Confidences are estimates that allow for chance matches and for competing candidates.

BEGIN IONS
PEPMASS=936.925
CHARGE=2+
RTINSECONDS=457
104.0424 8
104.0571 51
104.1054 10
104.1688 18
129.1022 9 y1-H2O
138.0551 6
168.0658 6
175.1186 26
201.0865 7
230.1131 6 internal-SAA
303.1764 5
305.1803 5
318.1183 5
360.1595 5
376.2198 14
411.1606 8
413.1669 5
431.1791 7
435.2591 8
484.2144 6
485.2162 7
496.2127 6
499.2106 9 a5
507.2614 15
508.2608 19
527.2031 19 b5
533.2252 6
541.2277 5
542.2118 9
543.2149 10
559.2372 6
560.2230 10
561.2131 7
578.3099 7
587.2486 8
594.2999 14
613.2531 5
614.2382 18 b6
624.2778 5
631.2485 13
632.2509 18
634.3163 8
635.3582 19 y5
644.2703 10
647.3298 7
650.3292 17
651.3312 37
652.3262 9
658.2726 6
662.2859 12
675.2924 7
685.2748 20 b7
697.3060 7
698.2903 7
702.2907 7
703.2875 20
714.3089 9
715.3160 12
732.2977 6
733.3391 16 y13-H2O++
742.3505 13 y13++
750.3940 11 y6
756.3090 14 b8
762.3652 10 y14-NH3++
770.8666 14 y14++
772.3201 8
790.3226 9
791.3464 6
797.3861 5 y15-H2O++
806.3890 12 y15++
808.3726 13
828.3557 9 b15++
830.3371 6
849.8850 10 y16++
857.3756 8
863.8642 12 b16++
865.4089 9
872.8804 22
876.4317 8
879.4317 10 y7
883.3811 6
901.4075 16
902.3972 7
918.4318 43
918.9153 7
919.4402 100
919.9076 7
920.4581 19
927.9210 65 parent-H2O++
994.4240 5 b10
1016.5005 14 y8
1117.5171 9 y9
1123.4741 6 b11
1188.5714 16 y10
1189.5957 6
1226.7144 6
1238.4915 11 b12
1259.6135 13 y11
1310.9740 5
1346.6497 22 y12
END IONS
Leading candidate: C(pam)SAGHSAATHEDFNRAK
Match confidence: 85%
Modifications: propionamide on C1
Calculated monoisotopic mass: 1871.8333 Da
Cleavages seen: 14 of 16
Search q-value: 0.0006
Source protein: N-acetylglucosamine-6-phosphate deacetylase (Amuc_0948, B2UQP5)
Location: 190-206

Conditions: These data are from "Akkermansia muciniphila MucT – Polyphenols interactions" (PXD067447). Sample: Akkermansia muciniphila ATCC BAA-835. Sample details: strain: MucT (ATCC BAA-835); material: cells; medium: basal medium; treatment: vehicle control; time: 12 h. The peptides result from digestion with trypsin. MS/MS on Orbitrap Exploris 480, fragmentation by HCD.